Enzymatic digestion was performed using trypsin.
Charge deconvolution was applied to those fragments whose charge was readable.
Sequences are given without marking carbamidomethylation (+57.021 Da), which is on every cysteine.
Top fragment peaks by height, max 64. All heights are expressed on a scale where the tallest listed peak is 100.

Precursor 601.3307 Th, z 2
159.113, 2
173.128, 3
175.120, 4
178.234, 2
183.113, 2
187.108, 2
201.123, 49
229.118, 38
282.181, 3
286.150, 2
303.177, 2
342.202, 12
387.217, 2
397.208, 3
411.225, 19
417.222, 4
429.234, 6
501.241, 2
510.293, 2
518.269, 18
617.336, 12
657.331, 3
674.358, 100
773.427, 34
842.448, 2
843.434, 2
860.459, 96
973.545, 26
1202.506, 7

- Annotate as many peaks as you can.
  175.120	y1 +R
303.177	y2 +Q
417.222	y3 +N
518.269	y4 +T
617.336	y5 +V
674.358	y6 +G
773.427	y7 +V
387.217	y7(2+)
860.459	y8 +S
973.545	y9 +I
229.118	b2 +DI
342.202	b3 +I
429.234	b4 +S
286.150	y2-NH3
501.241	y4-NH3
657.331	y6-NH3
842.448	y8-H2O
843.434	y8-NH3
411.225	b4-H2O
510.293	b5-H2O
201.123	a2
159.113	int SV-CO
187.108	int SV

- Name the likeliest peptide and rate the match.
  {"DIISVGVTNQR": "99%"}

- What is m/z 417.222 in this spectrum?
  m/z: 417.222 | Ion: y3 | Description: the last 3 residues (NQR), charge 1+

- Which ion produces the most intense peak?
  m/z: 674.358 | Ion: y6 | Description: the last 6 residues (GVTNQR), charge 1+